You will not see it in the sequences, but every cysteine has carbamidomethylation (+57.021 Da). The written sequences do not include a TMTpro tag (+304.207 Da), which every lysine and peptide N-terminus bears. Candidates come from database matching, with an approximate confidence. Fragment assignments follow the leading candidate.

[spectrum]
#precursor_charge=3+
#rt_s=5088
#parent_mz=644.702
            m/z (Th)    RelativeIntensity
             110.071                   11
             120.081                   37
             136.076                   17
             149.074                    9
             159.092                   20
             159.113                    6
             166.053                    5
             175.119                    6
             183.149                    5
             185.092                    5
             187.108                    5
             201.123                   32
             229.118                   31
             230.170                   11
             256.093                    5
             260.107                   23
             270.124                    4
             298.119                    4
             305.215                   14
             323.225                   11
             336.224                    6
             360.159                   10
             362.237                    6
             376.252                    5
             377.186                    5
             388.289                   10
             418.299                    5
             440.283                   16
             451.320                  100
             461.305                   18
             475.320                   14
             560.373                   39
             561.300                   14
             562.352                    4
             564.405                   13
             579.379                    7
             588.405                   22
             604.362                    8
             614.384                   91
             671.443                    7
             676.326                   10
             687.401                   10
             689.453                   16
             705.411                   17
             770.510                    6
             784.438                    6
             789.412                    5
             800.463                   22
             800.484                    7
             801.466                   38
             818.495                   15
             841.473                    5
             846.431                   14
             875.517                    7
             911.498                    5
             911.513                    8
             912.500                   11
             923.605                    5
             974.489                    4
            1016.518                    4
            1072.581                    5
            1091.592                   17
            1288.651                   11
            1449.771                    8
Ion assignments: 451.320 is y1 +K; 579.379 is y2 +Q; 841.473 is y4 +DF; 604.362 is b3 +EGL; 705.411 is b4 +T; 818.495 is b5 +L; 562.352 is y2-NH3; 687.401 is b4-H2O; 800.484 is b5-H2O; 120.081 is imm F; 305.215 is tag ion
Best candidate: EGLTLTTADFQK
Estimated probability: 99%
Molecular formula: C74[13C]14H144N16[15N]4O27
Calculated mass: 1931.0861 Da
Intensity explained: 24%
Cleavages seen: 6 of 11
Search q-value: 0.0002
Protein: Peroxisomal ATPase PEX1 (Pex1, D3ZZB2)
Residues: 805-816
Observed mass: 1931.084 Da
Residues the ladder does not order: E1-L3, T6-A8, D9-F10

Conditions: The sample was obtained from Rattus norvegicus. The sample: material: hippocampus; time: young adult (8 weeks old at start); tmt mix: ethanol gavage and water gavage rats; fraction: 3. Peptides were produced with trypsin as the protease. These spectra were measured on Q Exactive HF.